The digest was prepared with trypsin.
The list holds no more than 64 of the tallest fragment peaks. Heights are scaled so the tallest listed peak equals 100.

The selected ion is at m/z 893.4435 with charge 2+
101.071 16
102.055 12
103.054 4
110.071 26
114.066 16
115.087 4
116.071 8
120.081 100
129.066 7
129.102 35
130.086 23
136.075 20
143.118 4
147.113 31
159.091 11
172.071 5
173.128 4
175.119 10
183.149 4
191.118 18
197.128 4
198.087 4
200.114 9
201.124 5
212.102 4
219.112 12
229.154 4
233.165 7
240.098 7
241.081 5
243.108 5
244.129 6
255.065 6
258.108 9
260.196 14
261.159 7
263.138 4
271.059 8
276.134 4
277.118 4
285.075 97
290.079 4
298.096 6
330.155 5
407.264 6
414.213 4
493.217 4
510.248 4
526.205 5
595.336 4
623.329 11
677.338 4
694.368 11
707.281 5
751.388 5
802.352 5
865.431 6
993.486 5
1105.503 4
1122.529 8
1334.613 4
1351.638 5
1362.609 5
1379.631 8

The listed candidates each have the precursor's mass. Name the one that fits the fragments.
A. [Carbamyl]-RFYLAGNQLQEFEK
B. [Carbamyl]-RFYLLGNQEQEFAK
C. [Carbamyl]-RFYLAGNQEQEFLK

C, which is [Carbamyl]-RFYLAGNQEQEFLK.

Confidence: high, 85%
Peak identities: Imm-F 120.08; y1-H2O 129.10; y1 147.11; y1-NH3 130.09; Imm-Y 136.08; Imm-Q 101.07; y2 260.20; Imm-E 102.06; b5 694.37; b4 623.33; b1 200.11; int(QE) 258.11; b9 1122.53; b11 1379.63; int(QE-H2O) 240.10; int(FL) 261.16; int(AG) 129.07; int(FL-CO) 233.17; y3 407.26; b7 865.43; b6 751.39; b11-NH3 1362.61; b8 993.49; a11 1351.64; int(NQ) 243.11; b2-NH3 330.16; int(GN) 172.07; b9-NH3 1105.50; a4 595.34; b3 510.25; b5-NH3 677.34; b3-NH3 493.22; int(EF) 277.12